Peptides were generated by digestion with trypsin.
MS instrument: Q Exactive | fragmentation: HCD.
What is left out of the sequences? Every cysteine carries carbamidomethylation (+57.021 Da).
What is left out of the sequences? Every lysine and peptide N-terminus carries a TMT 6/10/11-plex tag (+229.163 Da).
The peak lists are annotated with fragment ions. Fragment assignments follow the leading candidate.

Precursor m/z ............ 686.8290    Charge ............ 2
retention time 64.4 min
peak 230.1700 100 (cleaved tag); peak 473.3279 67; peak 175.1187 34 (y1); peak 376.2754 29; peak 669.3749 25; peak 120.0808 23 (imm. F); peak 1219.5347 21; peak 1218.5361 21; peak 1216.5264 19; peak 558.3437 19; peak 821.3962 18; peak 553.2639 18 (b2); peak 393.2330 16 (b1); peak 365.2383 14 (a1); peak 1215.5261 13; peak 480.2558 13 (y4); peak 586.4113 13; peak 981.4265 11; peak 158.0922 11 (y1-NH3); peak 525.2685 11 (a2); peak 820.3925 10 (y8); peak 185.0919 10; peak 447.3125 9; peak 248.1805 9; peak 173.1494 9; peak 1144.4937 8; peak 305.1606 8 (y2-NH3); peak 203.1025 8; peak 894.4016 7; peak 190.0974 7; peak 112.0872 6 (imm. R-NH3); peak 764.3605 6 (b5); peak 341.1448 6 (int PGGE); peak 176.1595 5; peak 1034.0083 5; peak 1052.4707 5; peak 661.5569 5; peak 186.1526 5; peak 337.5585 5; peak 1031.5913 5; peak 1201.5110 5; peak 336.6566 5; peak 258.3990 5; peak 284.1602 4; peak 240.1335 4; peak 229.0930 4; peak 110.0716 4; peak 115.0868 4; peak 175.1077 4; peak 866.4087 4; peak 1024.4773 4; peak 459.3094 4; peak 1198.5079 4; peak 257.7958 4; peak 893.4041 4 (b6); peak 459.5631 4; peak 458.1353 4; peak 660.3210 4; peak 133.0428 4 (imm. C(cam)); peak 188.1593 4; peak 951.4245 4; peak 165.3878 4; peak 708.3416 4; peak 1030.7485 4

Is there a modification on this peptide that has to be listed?
No, there is none to report.

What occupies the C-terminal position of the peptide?
Arginine, i.e. R.

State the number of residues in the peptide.
A total of 10 residues.

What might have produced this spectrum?
1. YCPGGEGTFR (confidence 99%)

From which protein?
WD repeat-containing protein 74 (Wdr74, Q8VCG3), residues 82 to 91.

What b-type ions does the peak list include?
b1, b2, b5 and b6.

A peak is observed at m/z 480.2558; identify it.
At m/z 480.2558: y4, corresponding to the last 4 residues (GTFR), charge 1+.